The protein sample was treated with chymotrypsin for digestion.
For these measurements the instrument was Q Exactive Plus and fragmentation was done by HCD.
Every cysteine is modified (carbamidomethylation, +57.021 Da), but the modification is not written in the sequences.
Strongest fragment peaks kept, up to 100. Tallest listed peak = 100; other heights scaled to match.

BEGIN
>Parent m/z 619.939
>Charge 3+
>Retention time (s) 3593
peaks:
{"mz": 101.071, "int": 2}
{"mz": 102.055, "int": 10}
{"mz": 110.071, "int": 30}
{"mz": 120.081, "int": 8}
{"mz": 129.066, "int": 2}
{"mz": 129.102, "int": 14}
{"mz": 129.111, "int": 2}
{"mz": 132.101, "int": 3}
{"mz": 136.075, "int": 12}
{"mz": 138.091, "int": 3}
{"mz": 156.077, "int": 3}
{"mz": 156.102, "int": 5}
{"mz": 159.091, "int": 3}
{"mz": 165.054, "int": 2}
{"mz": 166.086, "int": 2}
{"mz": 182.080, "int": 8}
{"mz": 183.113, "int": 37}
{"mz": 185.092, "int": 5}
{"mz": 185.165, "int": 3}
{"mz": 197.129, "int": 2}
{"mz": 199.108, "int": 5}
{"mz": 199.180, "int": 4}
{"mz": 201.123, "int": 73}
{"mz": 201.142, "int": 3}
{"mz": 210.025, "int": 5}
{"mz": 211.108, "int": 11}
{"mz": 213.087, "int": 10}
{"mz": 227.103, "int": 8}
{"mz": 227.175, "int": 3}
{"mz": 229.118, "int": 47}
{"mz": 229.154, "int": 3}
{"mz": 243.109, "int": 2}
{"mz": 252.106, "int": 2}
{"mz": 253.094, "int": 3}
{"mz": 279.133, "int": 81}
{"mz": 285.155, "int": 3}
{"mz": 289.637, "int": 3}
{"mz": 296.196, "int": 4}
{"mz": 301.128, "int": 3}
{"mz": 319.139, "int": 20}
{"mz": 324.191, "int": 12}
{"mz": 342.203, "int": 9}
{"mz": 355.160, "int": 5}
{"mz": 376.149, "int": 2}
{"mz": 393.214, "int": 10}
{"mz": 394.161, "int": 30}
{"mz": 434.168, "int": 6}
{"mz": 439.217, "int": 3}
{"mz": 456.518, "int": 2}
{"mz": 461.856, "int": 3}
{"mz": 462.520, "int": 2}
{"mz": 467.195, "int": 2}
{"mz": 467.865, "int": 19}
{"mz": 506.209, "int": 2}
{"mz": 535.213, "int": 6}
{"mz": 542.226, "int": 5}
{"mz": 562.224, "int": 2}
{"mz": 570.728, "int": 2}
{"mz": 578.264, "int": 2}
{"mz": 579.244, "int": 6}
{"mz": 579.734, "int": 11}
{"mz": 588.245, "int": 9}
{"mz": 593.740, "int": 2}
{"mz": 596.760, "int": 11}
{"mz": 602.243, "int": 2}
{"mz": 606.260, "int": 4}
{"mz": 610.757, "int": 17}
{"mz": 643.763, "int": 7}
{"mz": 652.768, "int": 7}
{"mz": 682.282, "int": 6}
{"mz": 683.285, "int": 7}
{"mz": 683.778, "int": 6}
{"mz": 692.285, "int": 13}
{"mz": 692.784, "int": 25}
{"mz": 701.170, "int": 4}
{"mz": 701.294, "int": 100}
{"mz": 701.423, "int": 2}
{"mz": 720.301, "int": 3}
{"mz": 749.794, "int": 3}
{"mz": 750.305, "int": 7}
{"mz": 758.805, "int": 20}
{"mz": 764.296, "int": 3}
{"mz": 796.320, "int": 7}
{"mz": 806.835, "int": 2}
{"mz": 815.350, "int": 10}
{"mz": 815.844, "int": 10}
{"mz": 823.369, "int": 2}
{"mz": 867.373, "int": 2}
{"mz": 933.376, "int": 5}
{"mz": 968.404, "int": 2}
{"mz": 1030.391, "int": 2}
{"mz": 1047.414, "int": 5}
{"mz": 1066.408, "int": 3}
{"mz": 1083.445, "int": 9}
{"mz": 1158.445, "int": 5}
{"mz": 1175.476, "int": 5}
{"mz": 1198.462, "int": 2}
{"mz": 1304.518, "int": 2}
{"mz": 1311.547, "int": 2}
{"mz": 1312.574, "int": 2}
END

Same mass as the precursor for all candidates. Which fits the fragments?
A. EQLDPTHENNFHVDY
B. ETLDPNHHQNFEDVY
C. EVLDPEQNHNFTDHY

Choose C, EVLDPEQNHNFTDHY. Looking at matched b and y ions, we get 1 for A, 1 for B and 18 for C.

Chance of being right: 99%
Ions assigned: {"y1": 182.080, "y2": 319.139, "y3": 434.168, "y4": 535.213, "y5": 682.282, "y6": 796.320, "y7": 933.376, "y7^2": 467.195, "y8": 1047.414, "y9": 1175.476, "y9^2": 588.245, "y10": 1304.518, "y10^2": 652.768, "y11^2": 701.294, "y12^2": 758.805, "y12^3": 506.209, "y13^2": 815.350, "b2": 229.118, "b3": 342.203, "y2-18": 301.128, "y8-17": 1030.391, "y9-17": 1158.445, "y9-18^2": 579.244, "y9-17^2": 579.734, "y10-18^2": 643.763, "y11-18^2": 692.285, "y11-17^2": 692.784, "y12-18^2": 749.794, "y13-17^2": 806.835, "b2-18": 211.108, "b3-18": 324.191, "b4-18": 439.217, "a1": 102.055, "a2": 201.123, "internal DP-28": 185.092, "internal PE-28": 199.108, "internal DP": 213.087, "internal PE": 227.103, "internal QN": 243.109, "internal DH": 253.094, "internal PEQ": 355.160, "internal PEQNH": 606.260, "internal PEQNHN": 720.301, "immonium Q": 101.071, "immonium H": 110.071, "immonium F": 120.081, "immonium Y": 136.075, "y13^2 13C": 815.844}